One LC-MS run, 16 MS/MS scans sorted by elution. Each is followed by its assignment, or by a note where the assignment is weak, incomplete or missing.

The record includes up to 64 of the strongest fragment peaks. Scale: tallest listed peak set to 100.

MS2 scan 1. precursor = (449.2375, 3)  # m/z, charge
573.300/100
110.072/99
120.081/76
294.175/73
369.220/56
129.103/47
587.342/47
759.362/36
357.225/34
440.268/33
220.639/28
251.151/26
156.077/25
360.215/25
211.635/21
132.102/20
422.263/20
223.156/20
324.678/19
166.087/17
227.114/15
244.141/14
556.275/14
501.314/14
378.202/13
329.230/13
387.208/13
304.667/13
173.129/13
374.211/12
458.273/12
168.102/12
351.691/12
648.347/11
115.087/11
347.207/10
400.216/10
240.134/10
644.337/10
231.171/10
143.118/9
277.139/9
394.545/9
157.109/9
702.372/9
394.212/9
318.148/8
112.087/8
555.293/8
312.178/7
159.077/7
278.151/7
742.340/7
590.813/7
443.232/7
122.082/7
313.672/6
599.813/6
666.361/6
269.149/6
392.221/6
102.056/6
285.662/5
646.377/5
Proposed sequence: RSLTDADHRKF, probability 0.99
Annotated peaks: Imm-H at 110.072, Imm-R-NH3 at 112.087, Imm-F at 120.081, y1 at 166.087, b2-NH3 at 227.114, b2 at 244.141, b5-H2O^2+ at 278.151, y4-NH3^2+ at 285.662, y4^2+ at 294.175, a3 at 329.230, y5^2+ at 351.691, b3 at 357.225, y6-H2O^2+ at 378.202, y6^2+ at 387.208, internal HRK at 422.263, precursor-H2O^3+ at 443.232, b4 at 458.273, b5-H2O at 555.293, b5-NH3 at 556.275, b5 at 573.300, y4 at 587.342, b10^2+ at 590.813, b6 at 644.337, y5 at 702.372, b7-NH3 at 742.340, b7 at 759.362

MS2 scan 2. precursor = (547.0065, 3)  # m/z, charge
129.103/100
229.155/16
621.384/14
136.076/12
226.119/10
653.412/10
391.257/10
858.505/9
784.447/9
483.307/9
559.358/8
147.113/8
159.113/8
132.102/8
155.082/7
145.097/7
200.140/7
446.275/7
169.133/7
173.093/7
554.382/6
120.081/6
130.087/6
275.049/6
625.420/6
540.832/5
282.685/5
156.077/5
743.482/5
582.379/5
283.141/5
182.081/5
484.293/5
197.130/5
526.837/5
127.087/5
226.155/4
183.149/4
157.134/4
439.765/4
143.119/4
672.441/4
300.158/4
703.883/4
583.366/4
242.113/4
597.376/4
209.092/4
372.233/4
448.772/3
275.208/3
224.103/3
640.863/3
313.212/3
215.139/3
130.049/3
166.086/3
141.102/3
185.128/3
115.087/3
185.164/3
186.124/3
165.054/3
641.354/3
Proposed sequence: (fo)-RVAKVAKDAILGNKK, probability 0.65 / RVAK(fo)VAKDAILGNKK, probability 0.10 / something else, probability 0.25
Annotated peaks under the best match: y1-H2O at 129.103, y1-NH3 at 130.087, y1 at 147.113, y2 at 275.208, b5-H2O^2+ at 282.685, internal DAI at 300.158, b7^2+ at 391.257, b8-H2O^2+ at 439.765, y4 at 446.275, b8^2+ at 448.772, b4 at 483.307, b9^2+ at 484.293, b10^2+ at 540.832, a5 at 554.382, y5 at 559.358, b5 at 582.379, b11^2+ at 597.376, a6 at 625.420, b6 at 653.412, y6 at 672.441, y7 at 743.482, y8 at 858.505

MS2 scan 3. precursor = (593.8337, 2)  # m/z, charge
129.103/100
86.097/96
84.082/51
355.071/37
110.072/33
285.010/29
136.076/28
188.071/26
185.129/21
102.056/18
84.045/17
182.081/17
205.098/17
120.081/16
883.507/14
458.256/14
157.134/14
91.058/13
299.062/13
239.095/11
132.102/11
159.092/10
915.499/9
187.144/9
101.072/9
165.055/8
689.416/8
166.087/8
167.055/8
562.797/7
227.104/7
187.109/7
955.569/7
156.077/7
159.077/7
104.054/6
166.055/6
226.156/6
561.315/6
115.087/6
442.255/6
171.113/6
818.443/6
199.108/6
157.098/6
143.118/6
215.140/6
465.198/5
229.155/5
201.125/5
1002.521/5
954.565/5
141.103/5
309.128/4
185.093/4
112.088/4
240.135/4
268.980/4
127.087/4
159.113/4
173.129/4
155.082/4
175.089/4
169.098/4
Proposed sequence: IASPEKIRSW, probability 0.95
Annotated peaks: Imm-E-H2O at 84.045, Imm-K-NH3 at 84.082, Imm-L/I at 86.097, Imm-E at 102.056, Imm-R-NH3 at 112.088, a2 at 157.134, Imm-W at 159.092, b2 at 185.129, y1 at 205.098, y7^2+ at 458.256, y4 at 561.315, y5 at 689.416, y6 at 818.443, y7 at 915.499, y8 at 1002.521

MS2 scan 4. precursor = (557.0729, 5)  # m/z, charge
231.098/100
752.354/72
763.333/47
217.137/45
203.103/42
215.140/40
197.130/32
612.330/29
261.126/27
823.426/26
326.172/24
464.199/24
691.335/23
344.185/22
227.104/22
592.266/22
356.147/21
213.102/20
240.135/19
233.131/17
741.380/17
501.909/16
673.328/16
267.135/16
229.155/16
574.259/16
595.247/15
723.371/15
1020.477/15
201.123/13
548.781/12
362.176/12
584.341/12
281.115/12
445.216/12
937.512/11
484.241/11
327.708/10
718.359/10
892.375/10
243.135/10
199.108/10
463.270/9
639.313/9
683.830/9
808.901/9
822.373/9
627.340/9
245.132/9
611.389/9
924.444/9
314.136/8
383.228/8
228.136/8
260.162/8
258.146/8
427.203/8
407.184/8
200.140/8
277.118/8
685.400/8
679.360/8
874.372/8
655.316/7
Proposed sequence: M(ox)LTTEVMITEIPEEKKEPAMGGHGH, probability 0.99
Annotated peaks: b2-CH4SO at 197.130, y2 at 213.102, a2 at 233.131, b2 at 261.126, internal ITE-H2O at 326.172, internal ITE at 344.185, internal PEE at 356.147, b3 at 362.176, y4 at 407.184, b4-H2O at 445.216, y5 at 464.199, internal PEEK at 484.241, y14^3+ at 501.909, b5-H2O at 574.259, b5 at 592.266, y6 at 595.247, b6-CH4SO at 627.340, y12^2+ at 639.313, b6-H2O at 673.328, b6 at 691.335, internal PEEKKE at 741.380, y14^2+ at 752.354, y8 at 763.333, y15^2+ at 808.901, b7 at 822.373, y9-H2O at 874.372, y9 at 892.375, y10 at 1020.477

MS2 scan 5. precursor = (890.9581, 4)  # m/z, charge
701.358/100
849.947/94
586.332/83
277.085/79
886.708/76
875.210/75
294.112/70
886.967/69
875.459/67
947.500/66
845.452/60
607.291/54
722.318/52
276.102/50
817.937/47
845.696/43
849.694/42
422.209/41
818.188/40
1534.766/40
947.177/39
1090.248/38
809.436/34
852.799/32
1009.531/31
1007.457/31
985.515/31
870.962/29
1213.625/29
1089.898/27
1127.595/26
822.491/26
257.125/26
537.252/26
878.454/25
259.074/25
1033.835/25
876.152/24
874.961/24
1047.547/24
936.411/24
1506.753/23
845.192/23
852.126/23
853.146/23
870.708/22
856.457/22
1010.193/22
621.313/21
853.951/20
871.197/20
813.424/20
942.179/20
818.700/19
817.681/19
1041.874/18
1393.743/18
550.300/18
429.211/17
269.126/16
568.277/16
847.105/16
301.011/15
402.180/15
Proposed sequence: RVKSDDLERKLETARQESAAAAKAVDDANKQM(ox), probability 0.90
Annotated peaks: y2-H2O at 276.102, y2-NH3 at 277.085, y2 at 294.112, y3 at 422.209, internal DANK at 429.211, b9^2+ at 550.300, y10^2+ at 568.277, b5 at 586.332, y5 at 607.291, b6 at 701.358, y6 at 722.318, b22^3+ at 809.436, b23^3+ at 852.126, precursor-CH4SO^4+ at 874.961, precursor-CH4SO^4+ isotope at 875.210, precursor-CH4SO^4+ 2nd isotope at 875.459, precursor-NH3^4+ at 886.708, precursor-NH3^4+ isotope at 886.967, y8 at 936.411, b26^3+ at 947.177, b27^3+ at 985.515, y9 at 1007.457, b30^3+ at 1089.898, b22^2+ at 1213.625

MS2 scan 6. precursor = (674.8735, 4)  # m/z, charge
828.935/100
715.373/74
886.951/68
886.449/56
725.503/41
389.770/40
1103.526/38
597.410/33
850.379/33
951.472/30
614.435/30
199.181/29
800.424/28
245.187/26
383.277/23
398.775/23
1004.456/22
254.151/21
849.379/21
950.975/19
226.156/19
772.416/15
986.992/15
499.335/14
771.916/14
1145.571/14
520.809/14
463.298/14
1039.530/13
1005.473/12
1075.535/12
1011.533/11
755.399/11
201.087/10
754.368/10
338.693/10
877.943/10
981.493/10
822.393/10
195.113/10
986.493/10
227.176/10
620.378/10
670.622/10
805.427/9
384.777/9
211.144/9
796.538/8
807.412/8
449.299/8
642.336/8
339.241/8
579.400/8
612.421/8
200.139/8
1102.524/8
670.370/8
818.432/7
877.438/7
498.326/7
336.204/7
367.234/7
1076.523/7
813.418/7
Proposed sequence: LIRITKAEDGGIGARGPWEPVRTGF, probability 0.99
Annotated peaks: a2 at 199.181, internal KA at 200.139, internal AE at 201.087, b2 at 227.176, y6^2+ at 338.693, b3 at 383.277, b7-H2O^2+ at 389.770, b7^2+ at 398.775, b8^2+ at 463.298, internal RITK at 499.335, b9^2+ at 520.809, b5-H2O at 579.400, b5 at 597.410, y11-H2O^2+ at 642.336, precursor-H2O^4+ at 670.370, precursor-NH3^4+ at 670.622, y13^2+ at 715.373, b6 at 725.503, y14^2+ at 771.916, y14^2+ isotope at 772.416, b7 at 796.538, y15^2+ at 800.424, y7 at 805.427, y16^2+ at 828.935, y17-H2O^2+ at 877.438, y17-NH3^2+ at 877.943, y17^2+ at 886.449, y17^2+ isotope at 886.951, y18^2+ at 950.975, y18^2+ isotope at 951.472, y19^2+ at 986.493, y19^2+ isotope at 986.992, y10 at 1145.571

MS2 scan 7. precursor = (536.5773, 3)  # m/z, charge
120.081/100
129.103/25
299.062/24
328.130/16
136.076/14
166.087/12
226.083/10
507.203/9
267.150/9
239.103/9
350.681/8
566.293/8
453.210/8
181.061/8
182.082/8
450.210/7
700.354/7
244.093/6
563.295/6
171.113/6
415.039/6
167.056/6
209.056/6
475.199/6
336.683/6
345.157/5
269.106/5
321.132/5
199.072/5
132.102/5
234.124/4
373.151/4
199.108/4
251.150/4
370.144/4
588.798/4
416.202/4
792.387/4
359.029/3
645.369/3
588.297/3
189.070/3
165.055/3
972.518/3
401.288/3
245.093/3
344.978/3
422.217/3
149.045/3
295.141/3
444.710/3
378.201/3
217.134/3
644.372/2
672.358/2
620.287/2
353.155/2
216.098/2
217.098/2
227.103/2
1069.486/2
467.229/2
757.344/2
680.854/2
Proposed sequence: ENFFPTNHIHMGY selected as M+1, probability 0.99
Annotated peaks: Imm-F at 120.081, Imm-Y at 136.076, y1 at 182.082, a2 at 216.098, b2-H2O at 226.083, y2 at 239.103, b2 at 244.093, internal TNH at 353.155, y3 at 370.144, b3-H2O at 373.151, internal PTNH at 450.210, y4 at 507.203, internal PTNHI at 563.295, y5 at 620.287, internal PTNHIH at 700.354, y6 at 757.344, y9 at 1069.486

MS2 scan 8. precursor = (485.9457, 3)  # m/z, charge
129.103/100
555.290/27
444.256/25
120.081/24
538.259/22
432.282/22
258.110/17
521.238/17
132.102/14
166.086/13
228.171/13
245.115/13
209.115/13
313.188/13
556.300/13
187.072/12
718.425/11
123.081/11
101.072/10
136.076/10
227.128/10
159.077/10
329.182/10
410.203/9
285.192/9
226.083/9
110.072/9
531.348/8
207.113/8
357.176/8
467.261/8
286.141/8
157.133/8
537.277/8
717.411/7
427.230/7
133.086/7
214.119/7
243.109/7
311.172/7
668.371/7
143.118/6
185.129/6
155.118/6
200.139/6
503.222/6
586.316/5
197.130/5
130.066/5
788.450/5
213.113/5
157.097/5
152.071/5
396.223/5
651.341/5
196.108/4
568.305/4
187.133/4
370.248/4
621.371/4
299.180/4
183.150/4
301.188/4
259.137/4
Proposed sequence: (fo)-KGVNQLADAVKATL, probability 0.85 / something else, probability 0.15
Annotated peaks: Imm-Q at 101.072, a1 at 129.103, y1 at 132.102, b1 at 157.097, internal LA-CO at 157.133, internal AD-CO at 159.077, internal LA at 185.129, internal AD at 187.072, b2-H2O at 196.108, internal KA at 200.139, b2 at 214.119, internal VK at 228.171, internal NQ at 243.109, internal ADA at 258.110, a3 at 285.192, internal DAV at 286.141, internal KAT at 301.188, b3 at 313.188, internal ADAV at 357.176, internal AVKA at 370.248, b4-NH3 at 410.203, b4 at 427.230, y4 at 432.282, y5 at 531.348, b5-H2O at 537.277, b5-NH3 at 538.259, b5 at 555.290, b11-NH3^2+ at 568.305, b6-NH3 at 651.341, b6 at 668.371, y7 at 717.411, y8 at 788.450

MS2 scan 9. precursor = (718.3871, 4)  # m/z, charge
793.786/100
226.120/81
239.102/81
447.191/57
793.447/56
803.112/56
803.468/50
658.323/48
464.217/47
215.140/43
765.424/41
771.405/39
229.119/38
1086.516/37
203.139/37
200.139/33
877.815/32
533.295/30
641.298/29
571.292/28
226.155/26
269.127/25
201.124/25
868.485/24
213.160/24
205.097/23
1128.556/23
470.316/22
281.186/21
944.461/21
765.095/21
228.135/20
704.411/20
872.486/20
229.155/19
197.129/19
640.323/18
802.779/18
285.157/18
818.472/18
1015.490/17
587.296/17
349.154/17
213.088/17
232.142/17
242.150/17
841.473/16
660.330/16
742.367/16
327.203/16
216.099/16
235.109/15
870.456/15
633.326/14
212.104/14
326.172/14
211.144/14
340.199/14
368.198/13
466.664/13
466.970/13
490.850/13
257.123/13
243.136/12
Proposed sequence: GRDIESIVEEAQRKIGRQVQLPQGY selected as M+1, probability 0.30 / GRDIESIVEEAQRKIGRQVQ(deam)LPQGY, probability 0.25 / GRDIESIVEEAQRKIGRQ(deam)VQLPQGY, probability 0.20 / GRDIESIVEEAQ(deam)RKIGRQVQLPQGY, probability 0.15
Annotated peaks under the best match: y2 at 239.102, y3-H2O at 349.154, y4-NH3 at 447.191, y4 at 464.217, b5 at 571.292, b6-NH3 at 641.298, b6 at 658.323, b13^2+ at 742.367, b20^3+ at 765.095, b20^3+ isotope at 765.424, b7 at 771.405, b21^3+ at 802.779, b21^3+ isotope at 803.112, b8 at 870.456, b23^3+ at 877.815, b10 at 1128.556

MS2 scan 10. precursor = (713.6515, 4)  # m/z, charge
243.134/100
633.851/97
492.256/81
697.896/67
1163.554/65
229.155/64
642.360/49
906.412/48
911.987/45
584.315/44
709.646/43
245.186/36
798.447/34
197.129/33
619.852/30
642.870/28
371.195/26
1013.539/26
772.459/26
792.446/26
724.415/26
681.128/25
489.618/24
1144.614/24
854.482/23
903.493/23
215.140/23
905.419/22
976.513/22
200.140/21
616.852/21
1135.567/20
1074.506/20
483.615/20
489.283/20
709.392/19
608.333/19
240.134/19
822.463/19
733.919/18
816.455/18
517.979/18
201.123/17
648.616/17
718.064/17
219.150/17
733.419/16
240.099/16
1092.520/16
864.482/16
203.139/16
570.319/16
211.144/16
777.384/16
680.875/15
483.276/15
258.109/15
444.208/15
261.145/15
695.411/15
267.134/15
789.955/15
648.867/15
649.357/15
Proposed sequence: not identified

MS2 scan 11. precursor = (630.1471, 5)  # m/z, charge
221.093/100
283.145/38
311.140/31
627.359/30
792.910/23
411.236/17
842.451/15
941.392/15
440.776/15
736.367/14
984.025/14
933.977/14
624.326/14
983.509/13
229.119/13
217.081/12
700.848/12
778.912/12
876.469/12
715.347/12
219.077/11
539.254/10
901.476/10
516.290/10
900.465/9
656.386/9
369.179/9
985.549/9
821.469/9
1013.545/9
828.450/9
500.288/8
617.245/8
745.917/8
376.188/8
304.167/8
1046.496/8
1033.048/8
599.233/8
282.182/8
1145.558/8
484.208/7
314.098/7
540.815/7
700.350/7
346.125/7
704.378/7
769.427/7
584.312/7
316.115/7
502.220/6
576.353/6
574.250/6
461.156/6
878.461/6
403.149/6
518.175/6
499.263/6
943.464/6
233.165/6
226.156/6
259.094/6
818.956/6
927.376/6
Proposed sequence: DRLGGKPAITAVVDDFVGRVAADSRINGKF selected as M+2, probability 0.90
Annotated peaks: y7^2+ at 411.236, b5 at 499.263, b11^2+ at 540.815, b6 at 627.359, y15^2+ at 818.956, y7 at 821.469, b16^2+ at 828.450, y16^2+ at 876.469, y17^2+ at 933.977, y18^2+ at 983.509, y19^2+ at 1033.048

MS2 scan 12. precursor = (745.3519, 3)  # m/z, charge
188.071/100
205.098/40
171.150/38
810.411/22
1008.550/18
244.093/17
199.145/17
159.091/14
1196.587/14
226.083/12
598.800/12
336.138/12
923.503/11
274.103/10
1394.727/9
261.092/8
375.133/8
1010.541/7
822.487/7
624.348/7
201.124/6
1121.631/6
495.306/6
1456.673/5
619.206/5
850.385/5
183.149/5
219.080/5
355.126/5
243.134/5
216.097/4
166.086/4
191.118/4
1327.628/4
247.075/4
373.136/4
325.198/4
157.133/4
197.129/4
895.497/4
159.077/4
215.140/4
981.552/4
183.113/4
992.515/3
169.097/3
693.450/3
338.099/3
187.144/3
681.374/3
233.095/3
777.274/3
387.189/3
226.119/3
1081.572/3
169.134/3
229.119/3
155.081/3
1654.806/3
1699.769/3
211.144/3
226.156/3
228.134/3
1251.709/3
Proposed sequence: VVPARAVEGEISADMENEMW selected as M+1, probability 0.90
Annotated peaks: Imm-W at 159.091, a2 at 171.150, b2 at 199.145, y1 at 205.098, internal SAD at 274.103, internal PAR at 325.198, y2 at 336.138, internal ENE-H2O at 355.126, internal ENE at 373.136, internal MEN at 375.133, internal GEIS at 387.189, internal PARAV at 495.306, internal PARAVE at 624.348, b7 at 693.450, b8 at 822.487, b10 at 1008.550, b11 at 1121.631, b14 at 1394.727, b16 at 1654.806

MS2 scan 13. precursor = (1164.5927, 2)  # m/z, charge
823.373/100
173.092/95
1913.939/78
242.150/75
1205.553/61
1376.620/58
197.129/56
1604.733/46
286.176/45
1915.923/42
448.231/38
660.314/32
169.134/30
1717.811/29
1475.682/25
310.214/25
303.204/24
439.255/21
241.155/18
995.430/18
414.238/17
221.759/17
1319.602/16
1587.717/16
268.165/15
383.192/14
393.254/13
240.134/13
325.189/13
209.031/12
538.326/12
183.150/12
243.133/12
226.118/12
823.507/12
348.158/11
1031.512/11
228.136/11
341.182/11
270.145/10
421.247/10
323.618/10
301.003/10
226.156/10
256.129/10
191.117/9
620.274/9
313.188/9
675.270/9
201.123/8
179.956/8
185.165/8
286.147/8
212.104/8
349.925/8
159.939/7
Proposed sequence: TALQPVIEVGNPLGDYPDRSW selected as M+1, probability 0.99
Annotated peaks: internal PV-CO at 169.134, b2 at 173.092, internal PV at 197.129, internal NP at 212.104, internal QP at 226.118, internal LQ at 242.150, internal IE at 243.133, b3-H2O at 268.165, b3 at 286.176, internal PVI at 310.214, internal ALQ at 313.188, internal QPV at 325.189, internal PLGD at 383.192, b4 at 414.238, internal PVIE at 439.255, y3 at 448.231, internal PVIEV at 538.326, y5 at 660.314, y6 at 823.373, y8 at 995.430, y10 at 1205.553, y11 at 1319.602, y12 at 1376.620, y13 at 1475.682, y14-NH3 at 1587.717, y14 at 1604.733, y15 at 1717.811, y17 at 1913.939

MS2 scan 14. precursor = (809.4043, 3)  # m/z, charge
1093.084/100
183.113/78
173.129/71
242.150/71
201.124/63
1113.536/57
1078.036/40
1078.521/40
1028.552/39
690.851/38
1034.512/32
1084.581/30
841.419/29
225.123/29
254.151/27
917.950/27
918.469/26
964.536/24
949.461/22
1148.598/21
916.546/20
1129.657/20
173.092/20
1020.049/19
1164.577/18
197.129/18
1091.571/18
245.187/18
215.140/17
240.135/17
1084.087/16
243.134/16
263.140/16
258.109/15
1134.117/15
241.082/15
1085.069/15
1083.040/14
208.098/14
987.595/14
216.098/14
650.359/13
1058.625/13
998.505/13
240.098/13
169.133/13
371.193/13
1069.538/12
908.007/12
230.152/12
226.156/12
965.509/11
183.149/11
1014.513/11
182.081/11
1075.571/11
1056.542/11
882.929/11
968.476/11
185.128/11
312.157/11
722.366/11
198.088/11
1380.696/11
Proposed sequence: VTASGITDVSDGRIRDIYDELM, probability 0.90
Annotated peaks: a2 at 173.129, b2-H2O at 183.113, internal ASG-H2O at 198.088, b2 at 201.124, internal ASG at 216.098, b3-H2O at 254.151, y2 at 263.140, y11^2+ at 690.851, y14^2+ at 841.419, y16^2+ at 949.461, y18^2+ at 1034.512, y19^2+ at 1078.036, y20^2+ at 1113.536, y11 at 1380.696

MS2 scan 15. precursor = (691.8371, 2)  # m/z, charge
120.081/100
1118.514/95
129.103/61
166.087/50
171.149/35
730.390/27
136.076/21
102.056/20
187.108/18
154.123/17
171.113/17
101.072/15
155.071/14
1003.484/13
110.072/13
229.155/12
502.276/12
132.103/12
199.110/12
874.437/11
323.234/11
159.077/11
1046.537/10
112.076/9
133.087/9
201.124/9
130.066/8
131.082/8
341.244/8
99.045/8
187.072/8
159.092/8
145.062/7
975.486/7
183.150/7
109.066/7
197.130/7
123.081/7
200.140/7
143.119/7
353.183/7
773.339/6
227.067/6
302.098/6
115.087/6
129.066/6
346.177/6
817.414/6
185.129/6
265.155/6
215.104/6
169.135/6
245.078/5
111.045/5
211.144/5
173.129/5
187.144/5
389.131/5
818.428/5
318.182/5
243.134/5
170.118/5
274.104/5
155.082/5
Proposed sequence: (fo)-GFIRLDSGEDVF, probability 0.85 / something else, probability 0.15
Annotated peaks: Imm-E at 102.056, Imm-F at 120.081, y1 at 166.087, y2 at 265.155, internal SGE at 274.104, internal GED at 302.098, a3 at 318.182, b3 at 346.177, internal DSGE at 389.131, b4 at 502.276, b6 at 730.390, b7 at 817.414, b8 at 874.437, a9 at 975.486, b9 at 1003.484, b10 at 1118.514

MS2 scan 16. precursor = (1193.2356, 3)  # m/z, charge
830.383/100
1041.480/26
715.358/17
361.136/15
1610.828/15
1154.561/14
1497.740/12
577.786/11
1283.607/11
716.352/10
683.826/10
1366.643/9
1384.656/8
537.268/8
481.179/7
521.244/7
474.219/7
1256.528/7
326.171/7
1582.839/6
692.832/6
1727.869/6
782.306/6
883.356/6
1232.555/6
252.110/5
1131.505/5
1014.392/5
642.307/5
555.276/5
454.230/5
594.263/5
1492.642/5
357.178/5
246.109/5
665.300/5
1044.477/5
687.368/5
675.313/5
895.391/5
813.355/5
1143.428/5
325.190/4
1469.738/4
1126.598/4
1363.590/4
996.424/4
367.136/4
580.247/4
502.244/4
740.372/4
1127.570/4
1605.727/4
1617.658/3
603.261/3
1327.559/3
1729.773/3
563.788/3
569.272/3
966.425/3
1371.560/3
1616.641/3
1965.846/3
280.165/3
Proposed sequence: DMVRNVDPNIETLITQDIEM(ox)TSDVNHNDIAF selected as M+2, probability 0.85 / something else, probability 0.15
Annotated peaks: internal NH at 252.110, internal PNI at 325.190, internal NIE at 357.178, internal HND at 367.136, internal PNIE at 454.230, internal NHND at 481.179, b4 at 502.244, b9^2+ at 521.244, internal PNIET at 555.276, b10-NH3^2+ at 569.272, b10^2+ at 577.786, b11^2+ at 642.307, b12-H2O^2+ at 683.826, b12^2+ at 692.832, b6 at 715.358, b13-H2O^2+ at 740.372, b7-NH3 at 813.355, b7 at 830.383, b9 at 1041.480, y9 at 1044.477, y10 at 1131.505, b10 at 1154.561, y11 at 1232.555, b11 at 1283.607, b12-H2O at 1366.643, b12 at 1384.656, a13 at 1469.738, b13 at 1497.740, a14 at 1582.839, b14 at 1610.828, y17 at 1965.846

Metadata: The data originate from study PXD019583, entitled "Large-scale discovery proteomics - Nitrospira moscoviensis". Taxonomy: Nitrospira moscoviensis. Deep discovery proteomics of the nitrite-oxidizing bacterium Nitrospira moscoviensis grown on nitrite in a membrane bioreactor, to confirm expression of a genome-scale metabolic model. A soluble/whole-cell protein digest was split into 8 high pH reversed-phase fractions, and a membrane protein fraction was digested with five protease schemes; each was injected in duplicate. Experimental condition: strain: M-1; genome: NZ_CP011801.1; material: cells; medium: NOB mineral salts medium with nitrite; setting: membrane bioreactor, steady state; extract: membrane protein fraction (DDM solubilised). Proteolysis: chymotrypsin. Instrument: Q Exactive.